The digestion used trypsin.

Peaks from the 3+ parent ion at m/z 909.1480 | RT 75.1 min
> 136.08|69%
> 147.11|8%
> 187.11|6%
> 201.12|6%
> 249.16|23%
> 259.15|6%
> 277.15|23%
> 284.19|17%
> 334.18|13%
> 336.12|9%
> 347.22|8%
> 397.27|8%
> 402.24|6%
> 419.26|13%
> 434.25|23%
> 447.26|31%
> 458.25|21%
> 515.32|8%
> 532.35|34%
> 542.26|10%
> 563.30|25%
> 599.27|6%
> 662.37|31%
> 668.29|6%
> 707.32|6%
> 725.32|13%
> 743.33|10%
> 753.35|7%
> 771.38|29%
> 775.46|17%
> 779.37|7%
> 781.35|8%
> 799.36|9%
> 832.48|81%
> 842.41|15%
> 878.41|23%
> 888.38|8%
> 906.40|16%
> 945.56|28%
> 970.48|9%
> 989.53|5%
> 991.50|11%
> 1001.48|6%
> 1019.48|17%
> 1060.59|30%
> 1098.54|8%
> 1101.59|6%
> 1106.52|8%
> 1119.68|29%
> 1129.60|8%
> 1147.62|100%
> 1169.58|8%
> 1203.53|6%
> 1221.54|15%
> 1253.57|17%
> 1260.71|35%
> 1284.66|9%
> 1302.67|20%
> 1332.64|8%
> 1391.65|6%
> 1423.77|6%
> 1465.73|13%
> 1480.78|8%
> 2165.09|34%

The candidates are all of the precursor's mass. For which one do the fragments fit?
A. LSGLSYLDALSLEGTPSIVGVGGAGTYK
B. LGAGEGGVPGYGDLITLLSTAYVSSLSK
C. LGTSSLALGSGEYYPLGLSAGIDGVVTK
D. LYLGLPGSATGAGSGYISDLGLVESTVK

(D)
b and y ions matched: 2 for A, 4 for B, 2 for C and 16 for D.

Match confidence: high, 98%
Fragment annotation:
| m/z | ion |
|---|---|
| 136.08 | Imm-Y |
| 147.11 | y1 |
| 249.16 | a2 |
| 277.15 | b2 |
| 334.18 | internal-YLG |
| 419.26 | a4 |
| 447.26 | b4 |
| 563.30 | y5 |
| 662.37 | y6 |
| 775.46 | y7 |
| 832.48 | y8 |
| 945.56 | y9 |
| 1060.59 | y10 |
| 1101.59 | b12 |
| 1129.60 | y11-H2O |
| 1147.62 | y11 |
| 1260.71 | y12 |
| 1284.66 | b15-H2O |
| 1302.67 | b15 |
| 1423.77 | y13 |
| 1465.73 | b16 |
| 1480.78 | y14 |